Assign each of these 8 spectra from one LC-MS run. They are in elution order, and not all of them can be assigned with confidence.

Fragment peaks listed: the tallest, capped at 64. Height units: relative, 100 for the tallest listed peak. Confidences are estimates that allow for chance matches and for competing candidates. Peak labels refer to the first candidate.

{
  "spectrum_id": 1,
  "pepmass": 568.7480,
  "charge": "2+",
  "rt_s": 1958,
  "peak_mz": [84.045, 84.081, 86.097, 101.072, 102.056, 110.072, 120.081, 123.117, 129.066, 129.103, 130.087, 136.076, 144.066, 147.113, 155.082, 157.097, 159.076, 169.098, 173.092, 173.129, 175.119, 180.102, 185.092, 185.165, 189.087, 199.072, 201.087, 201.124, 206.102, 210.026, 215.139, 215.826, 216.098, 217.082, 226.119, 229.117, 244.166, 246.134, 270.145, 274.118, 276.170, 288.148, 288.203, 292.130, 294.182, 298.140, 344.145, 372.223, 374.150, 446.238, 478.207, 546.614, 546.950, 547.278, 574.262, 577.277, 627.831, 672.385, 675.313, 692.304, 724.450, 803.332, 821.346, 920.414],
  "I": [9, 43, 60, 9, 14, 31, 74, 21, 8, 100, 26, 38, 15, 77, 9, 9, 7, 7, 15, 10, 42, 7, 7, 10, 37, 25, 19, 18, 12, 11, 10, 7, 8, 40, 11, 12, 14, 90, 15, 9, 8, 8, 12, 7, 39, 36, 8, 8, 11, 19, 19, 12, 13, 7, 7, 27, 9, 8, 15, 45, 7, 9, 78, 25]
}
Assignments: 175.119 [y1 +R] | 478.207 [y3 +C(pam)E] | 577.277 [y4 +V] | 692.304 [y5 +D] | 821.346 [y6 +E] | 920.414 [y7 +V] | 217.082 [b2 +DT] | 803.332 [y6-H2O] | 199.072 [b2-H2O] | 298.140 [b3-H2O] | 189.087 [a2] | 344.145 [int(VED)] | 84.045 [imm. E-H2O] | 102.056 [imm. E]
Interpretation: DTVEDVC(pam)ER
How sure: fair
Could also be: -

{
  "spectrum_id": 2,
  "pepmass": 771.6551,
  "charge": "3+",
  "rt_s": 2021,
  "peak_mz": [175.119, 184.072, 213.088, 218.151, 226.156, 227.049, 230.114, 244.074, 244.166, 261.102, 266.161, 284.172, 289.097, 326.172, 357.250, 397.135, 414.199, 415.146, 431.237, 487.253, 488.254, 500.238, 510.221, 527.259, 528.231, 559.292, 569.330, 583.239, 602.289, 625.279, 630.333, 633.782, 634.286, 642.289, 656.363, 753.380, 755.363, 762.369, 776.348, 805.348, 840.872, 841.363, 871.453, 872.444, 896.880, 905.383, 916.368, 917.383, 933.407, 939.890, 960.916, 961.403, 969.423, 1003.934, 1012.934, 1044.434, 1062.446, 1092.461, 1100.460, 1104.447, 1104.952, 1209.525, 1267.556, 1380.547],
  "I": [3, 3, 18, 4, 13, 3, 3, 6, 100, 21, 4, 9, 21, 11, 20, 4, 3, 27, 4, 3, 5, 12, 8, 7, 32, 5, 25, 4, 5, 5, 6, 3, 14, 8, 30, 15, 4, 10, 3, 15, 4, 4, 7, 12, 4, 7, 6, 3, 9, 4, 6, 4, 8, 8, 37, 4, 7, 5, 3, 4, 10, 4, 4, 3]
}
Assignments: 284.172 [y2 +HK] | 527.259 [y4 +NE] | 642.289 [y5 +D] | 805.348 [y6 +Y] | 933.407 [y7 +Q] | 1062.446 [y8 +E] | 1209.525 [y9 +F] | 776.348 [y12^2 +RDA] | 840.872 [y13^2 +E] | 905.383 [y14^2 +E] | 969.423 [y15^2 +Q] | 1012.934 [y16^2 +S] | 289.097 [b2 +NC(pam)] | 1104.447 [b9] | 1380.547 [b11 +FE] | 266.161 [y2-H2O] | 510.221 [y4-NH3] | 916.368 [y7-NH3] | 1044.434 [y8-H2O] | 896.880 [y14-NH3^2] | 960.916 [y15-NH3^2] | 1003.934 [y16-H2O^2] | 261.102 [a2]
Interpretation: NC(pam)SQEERDAFEQYDNEHK
How sure: fair
Could also be: -

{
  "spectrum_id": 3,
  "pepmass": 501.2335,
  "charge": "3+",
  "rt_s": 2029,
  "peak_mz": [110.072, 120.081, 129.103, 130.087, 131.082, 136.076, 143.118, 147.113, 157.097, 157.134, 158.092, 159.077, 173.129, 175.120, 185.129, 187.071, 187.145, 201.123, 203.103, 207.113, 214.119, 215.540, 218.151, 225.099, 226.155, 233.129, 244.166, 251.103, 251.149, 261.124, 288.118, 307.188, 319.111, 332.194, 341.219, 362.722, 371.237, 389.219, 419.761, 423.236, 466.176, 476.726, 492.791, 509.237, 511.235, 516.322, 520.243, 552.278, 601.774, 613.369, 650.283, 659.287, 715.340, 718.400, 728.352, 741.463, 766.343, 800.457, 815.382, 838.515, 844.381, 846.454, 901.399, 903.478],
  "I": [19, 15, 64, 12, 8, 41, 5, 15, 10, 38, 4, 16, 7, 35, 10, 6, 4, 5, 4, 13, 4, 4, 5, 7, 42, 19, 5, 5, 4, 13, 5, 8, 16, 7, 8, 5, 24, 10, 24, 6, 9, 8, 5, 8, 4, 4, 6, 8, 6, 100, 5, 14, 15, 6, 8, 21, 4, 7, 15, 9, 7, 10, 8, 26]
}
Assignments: 175.120 [y1 +R] | 728.352 [y6] | 815.382 [y7 +S] | 476.726 [y8^2 +H] | 520.243 [y9^2 +S] | 601.774 [y10^2 +Y] | 659.287 [y11^2 +D] | 185.129 [b2 +AL] | 158.092 [y1-NH3] | 511.235 [y9-H2O^2] | 650.283 [y11-H2O^2] | 157.134 [a2] | 110.072 [imm. H] | 136.076 [imm. Y]
Interpretation: ALDYSHSN(deam)GIMHR
How sure: fair
Could also be: -

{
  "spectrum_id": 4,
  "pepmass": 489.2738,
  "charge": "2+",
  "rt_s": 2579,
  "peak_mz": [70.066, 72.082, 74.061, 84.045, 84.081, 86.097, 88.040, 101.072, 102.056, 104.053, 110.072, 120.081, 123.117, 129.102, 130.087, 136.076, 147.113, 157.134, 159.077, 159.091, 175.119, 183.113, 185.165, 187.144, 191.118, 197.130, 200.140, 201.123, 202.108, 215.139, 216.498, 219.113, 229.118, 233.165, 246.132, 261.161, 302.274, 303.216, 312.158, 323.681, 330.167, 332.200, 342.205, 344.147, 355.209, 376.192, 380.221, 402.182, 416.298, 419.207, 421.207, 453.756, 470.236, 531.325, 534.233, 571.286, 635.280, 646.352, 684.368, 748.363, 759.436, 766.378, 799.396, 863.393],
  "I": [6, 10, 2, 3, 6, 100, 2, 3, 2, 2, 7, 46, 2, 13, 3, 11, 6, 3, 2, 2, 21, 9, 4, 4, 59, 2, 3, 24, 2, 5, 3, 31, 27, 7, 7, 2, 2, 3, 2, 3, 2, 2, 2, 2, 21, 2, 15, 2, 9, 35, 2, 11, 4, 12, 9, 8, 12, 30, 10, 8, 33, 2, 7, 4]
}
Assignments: 175.119 [y1 +R] | 303.216 [y2 +K] | 416.298 [y3 +I] | 531.325 [y4 +D] | 646.352 [y5 +D] | 323.681 [y5^2] | 759.436 [y6 +L] | 380.221 [y6^2] | 453.756 [y7^2 +F] | 219.113 [b2 +AF] | 332.200 [b3 +L] | 191.118 [a2] | 201.123 [int(LD-CO)] | 229.118 [int(LD)] | 233.165 [int(FL-CO)] | 261.161 [int(FL)] | 344.147 [int(LDD)] | 84.081 [imm. K-NH3] | 86.097 [imm. L/I] | 88.040 [imm. D] | 120.081 [imm. F]
Interpretation: AFLDDIKR
How sure: firm
Could also be: -
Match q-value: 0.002

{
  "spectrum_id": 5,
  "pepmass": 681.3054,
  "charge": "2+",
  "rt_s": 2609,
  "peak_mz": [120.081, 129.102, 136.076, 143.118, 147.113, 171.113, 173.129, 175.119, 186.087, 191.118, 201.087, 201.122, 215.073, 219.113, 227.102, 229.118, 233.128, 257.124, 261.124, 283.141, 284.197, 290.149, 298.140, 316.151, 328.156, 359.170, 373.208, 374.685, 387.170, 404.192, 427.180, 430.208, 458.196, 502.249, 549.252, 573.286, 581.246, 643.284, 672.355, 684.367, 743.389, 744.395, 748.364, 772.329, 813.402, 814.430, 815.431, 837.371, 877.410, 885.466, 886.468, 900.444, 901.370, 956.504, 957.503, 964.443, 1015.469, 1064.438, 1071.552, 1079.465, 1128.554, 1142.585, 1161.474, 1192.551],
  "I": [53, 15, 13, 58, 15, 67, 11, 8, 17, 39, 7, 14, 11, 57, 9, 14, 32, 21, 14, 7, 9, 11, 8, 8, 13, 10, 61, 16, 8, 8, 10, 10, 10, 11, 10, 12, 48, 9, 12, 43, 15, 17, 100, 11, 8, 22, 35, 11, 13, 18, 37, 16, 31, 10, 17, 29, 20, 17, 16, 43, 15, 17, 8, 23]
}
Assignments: 175.119 [y1 +R] | 643.284 [y5] | 772.329 [y6 +E] | 901.370 [y7 +E] | 1064.438 [y8 +Y] | 1161.474 [y9 +P] | 581.246 [y9^2] | 201.122 [b2 +LS] | 837.371 [y7-CH4SO] | 173.129 [a2] | 136.076 [imm. Y]
Interpretation: LSPYEEYM(ox)ASR
How sure: good
Could also be: -
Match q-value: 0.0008

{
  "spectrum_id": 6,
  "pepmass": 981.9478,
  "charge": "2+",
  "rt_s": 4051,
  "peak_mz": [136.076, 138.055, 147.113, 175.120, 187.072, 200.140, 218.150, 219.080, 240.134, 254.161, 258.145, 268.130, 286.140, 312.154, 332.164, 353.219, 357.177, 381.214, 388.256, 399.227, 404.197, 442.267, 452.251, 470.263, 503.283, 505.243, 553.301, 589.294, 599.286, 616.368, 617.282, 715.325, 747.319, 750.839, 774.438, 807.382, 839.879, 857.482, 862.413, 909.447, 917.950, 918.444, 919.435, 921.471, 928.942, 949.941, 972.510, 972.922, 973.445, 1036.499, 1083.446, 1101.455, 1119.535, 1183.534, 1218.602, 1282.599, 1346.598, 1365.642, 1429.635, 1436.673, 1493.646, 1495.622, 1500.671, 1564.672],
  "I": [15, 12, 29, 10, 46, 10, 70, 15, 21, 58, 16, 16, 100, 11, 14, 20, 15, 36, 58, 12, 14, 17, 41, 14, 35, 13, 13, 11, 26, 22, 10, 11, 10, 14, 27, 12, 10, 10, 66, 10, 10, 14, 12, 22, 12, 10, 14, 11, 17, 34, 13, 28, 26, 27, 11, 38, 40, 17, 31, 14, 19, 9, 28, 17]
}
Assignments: 147.113 [y1 +K] | 218.150 [y2 +A] | 388.256 [y4 +GI] | 503.283 [y5 +D] | 616.368 [y6 +L] | 774.438 [y8 +GT] | 921.471 [y9 +M(ox)] | 1036.499 [y10 +D] | 1493.646 [y13 +MYM(diox)] | 747.319 [y13^2] | 1564.672 [y14 +A] | 187.072 [b2 +EG] | 286.140 [b3 +V] | 399.227 [b4 +L] | 470.263 [b5 +A] | 200.140 [y2-H2O] | 1429.635 [y13-CH4SO] | 715.325 [y13-CH4SO^2] | 1500.671 [y14-CH4SO] | 268.130 [b3-H2O] | 381.214 [b4-H2O] | 452.251 [b5-H2O] | 258.145 [a3] | 442.267 [a5] | 357.177 [int(DGIA)] | 136.076 [imm. Y]
Interpretation: EGVLAMYM(diox)DM(ox)GTLDGIAK
How sure: fair
Could also be: EGVLAM(diox)YMDM(ox)GTLDGIAK (speculative)

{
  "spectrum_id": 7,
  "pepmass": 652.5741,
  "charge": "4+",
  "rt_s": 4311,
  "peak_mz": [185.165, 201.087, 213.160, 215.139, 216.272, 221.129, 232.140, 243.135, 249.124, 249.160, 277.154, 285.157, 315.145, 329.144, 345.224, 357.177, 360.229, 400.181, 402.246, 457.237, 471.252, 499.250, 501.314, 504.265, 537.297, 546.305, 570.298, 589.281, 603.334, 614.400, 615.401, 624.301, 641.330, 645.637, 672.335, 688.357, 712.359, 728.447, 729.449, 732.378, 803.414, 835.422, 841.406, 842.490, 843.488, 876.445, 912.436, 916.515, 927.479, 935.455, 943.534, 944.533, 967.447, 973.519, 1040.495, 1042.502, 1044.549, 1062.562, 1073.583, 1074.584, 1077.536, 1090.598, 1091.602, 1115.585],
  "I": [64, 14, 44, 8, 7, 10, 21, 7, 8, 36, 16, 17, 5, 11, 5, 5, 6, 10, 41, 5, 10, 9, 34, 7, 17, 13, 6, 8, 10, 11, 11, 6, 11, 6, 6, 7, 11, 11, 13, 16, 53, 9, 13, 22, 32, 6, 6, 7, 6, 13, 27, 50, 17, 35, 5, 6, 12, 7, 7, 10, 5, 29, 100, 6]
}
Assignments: 927.479 [y7] | 1042.502 [y8 +D] | 967.447 [y15^2] | 624.301 [y20^4] | 277.154 [b2 +LY] | 249.160 [a2]
Interpretation: LYIGNLPMDM(diox)KEKDLEDIFYK
How sure: speculative
Could also be: LYIGNLPM(diox)DMKEKDLEDIFYK (speculative)

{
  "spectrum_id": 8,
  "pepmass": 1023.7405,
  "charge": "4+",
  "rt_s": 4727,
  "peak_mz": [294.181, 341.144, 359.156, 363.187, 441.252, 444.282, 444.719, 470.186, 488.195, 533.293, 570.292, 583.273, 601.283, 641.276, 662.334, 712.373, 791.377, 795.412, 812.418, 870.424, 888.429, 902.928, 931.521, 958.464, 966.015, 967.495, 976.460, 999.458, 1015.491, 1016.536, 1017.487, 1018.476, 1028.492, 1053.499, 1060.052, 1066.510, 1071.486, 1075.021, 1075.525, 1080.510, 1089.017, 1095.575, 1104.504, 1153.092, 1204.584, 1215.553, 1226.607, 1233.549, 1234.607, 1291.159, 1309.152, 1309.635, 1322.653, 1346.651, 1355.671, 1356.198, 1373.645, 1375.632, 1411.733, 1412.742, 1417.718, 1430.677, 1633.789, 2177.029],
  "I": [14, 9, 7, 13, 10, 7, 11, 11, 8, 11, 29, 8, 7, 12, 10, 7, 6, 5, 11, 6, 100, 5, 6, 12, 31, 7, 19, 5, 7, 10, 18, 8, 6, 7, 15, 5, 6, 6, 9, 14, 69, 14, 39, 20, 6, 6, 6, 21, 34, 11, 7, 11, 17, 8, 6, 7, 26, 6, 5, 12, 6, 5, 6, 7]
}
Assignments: 363.187 [y3 +DTK] | 533.293 [y5 +GI] | 662.334 [y6 +E] | 791.377 [y7 +E] | 888.429 [y8 +P] | 444.719 [y8^2] | 1104.504 [y10 +SE] | 1233.549 [y11 +E] | 958.464 [y17^2] | 712.373 [b6] | 1204.584 [b10] | 1417.718 [b12 +VN] | 1633.789 [b14 +TN(deam)] | 902.928 [b16^2 +GN] | 976.460 [b17^2 +F] | 1053.499 [b19^2 +PG] | 2177.029 [b20 +A] | 1089.017 [b20^2] | 870.424 [y8-H2O] | 999.458 [y9-H2O] | 1080.510 [b20-NH3^2] | 1226.607 [b23-H2O^2] | 294.181 [int(PPV)] | 441.252 [int(PPVF)] | 570.292 [int(PPVFE)] | 641.276 [int(PEEGID)]
Interpretation: NRKPTDYSIEVNTN(deam)GNFPGAPPVFELESEPEEGIDTK
How sure: good
Could also be: NRKPTDYSIEVN(deam)TNGNFPGAPPVFELESEPEEGIDTK (speculative)
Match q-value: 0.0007

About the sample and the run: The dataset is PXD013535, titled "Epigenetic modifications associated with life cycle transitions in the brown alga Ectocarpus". Organism: Ectocarpus siliculosus. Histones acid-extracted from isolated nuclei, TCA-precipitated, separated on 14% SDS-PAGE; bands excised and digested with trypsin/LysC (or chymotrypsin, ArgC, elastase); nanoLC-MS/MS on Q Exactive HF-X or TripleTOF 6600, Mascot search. Sample conditions: strain: Ec32; material: histones from isolated nuclei; extract: acid-extracted histones, SDS-PAGE gel band, protease digest. Enzymatic digestion was performed using trypsin. The fragmentation method was HCD, and the measurements were made on Q Exactive HF-X.